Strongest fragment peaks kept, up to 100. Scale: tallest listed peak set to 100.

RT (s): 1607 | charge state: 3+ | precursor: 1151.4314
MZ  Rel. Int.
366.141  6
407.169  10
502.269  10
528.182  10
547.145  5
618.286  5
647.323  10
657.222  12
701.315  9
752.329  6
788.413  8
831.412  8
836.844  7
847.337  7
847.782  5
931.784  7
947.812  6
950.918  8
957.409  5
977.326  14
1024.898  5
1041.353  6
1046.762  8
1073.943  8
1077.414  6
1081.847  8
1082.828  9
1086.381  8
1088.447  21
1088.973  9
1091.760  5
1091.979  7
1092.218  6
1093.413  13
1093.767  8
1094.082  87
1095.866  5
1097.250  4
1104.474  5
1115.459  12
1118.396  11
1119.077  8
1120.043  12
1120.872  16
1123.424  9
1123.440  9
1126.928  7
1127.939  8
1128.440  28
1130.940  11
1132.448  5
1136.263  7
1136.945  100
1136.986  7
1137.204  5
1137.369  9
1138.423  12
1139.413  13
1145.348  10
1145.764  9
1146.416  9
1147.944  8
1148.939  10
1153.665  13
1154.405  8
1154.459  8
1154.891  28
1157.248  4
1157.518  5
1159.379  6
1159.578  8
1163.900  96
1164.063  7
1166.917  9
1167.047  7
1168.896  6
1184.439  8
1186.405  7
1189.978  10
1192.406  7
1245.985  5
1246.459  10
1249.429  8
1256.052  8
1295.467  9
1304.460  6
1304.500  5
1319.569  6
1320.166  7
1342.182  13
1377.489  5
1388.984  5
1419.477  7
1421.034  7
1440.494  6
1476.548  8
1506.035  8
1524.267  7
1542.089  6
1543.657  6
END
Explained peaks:
ion	m/z
y(4)+	502.27
y(7)+	847.34
y(9)+	1077.41
y(10)+	1192.41
y(14)++	847.78
y(17)++	1041.35
y(24)++	1506.04
y(27)+++	1093.41
b(9)+	957.41
b(19)++	1130.94
b(21)++	1245.99
y(12)-NH3+	1419.48
y(21)-NH3++	1304.46
parent-NH3+++	1145.76
Peptide: SSPGLEEQEEEREEEEEEDDDDDDDPTER (confidence 90%)
Mass error: -6.2 ppm
Share of listed intensity explained: 9%
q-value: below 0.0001

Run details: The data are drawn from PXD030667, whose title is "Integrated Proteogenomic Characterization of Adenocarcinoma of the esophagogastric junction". The sample originates from Homo sapiens. Protein cleavage by trypsin. The peptides were measured on autoflex.